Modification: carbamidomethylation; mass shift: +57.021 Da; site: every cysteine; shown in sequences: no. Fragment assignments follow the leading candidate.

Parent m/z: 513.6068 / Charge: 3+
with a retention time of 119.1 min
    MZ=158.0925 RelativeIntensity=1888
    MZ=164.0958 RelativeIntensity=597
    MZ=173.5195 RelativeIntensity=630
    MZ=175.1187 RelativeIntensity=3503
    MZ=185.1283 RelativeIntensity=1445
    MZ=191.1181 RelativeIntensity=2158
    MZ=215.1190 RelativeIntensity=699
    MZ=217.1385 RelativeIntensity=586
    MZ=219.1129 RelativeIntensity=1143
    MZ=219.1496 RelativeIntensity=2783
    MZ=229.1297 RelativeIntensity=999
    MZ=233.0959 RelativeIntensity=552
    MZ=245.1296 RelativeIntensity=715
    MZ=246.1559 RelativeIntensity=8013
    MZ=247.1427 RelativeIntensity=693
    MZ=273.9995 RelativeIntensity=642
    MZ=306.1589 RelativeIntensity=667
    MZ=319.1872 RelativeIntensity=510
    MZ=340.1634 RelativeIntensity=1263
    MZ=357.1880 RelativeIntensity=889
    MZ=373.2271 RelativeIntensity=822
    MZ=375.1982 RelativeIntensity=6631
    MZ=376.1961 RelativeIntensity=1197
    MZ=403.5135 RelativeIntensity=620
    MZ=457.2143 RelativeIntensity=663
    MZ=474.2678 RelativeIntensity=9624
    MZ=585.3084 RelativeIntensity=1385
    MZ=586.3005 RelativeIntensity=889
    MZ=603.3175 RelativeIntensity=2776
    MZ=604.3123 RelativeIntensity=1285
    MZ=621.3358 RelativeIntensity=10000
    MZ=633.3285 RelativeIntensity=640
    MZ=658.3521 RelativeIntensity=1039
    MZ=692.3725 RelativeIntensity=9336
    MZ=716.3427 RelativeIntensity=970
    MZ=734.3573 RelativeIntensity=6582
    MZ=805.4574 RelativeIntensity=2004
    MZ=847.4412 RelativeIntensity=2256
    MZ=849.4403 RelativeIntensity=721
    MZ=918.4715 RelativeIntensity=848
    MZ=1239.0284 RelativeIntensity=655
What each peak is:
ion	m/z
y5	621.34
y4	474.27
y6	692.37
y2	246.16
y3	375.20
b6	734.36
y1	175.12
internal-FV-CO	219.15
b5	603.32
b7	847.44
internal-AF-CO	191.12
y7	805.46
y1-NH3	158.09
internal-LA	185.13
b5-H2O	585.31
y5-NH3	604.31
internal-AF	219.11
y2-NH3	229.13
b6-H2O	716.34
y3-H2O	357.19
b8	918.47
b3	373.23
internal-ML	245.13
internal-FV	247.14
internal-ML-CO	217.14
internal-TM	233.10
Putative IDs:
- KMLETMLAFVEAR 99%
Modifications: none
Theoretical neutral mass: 1537.7997 Da
Intensity explained: 87%
Backbone bonds with an ion: 9 of 12
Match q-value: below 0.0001
Source protein: N-Formylglutamate amidohydrolase (hutG1, Q1LJF3)
Location: 259-271
Taxon: Cupriavidus metallidurans
Neutral mass: 1537.799 Da
Order taken from the database: K1-L3, E4-T5

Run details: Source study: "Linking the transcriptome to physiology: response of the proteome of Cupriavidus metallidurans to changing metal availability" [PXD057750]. The biological material was derived from Cupriavidus metallidurans CH34. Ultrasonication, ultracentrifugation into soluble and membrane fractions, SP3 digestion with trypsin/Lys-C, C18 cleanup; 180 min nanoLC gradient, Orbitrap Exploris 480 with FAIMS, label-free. Recorded for this sample: medium: Tris-buffered mineral salt medium with sodium gluconate. Proteolysis: trypsin. Spectra were recorded on Orbitrap Exploris 480 using HCD fragmentation.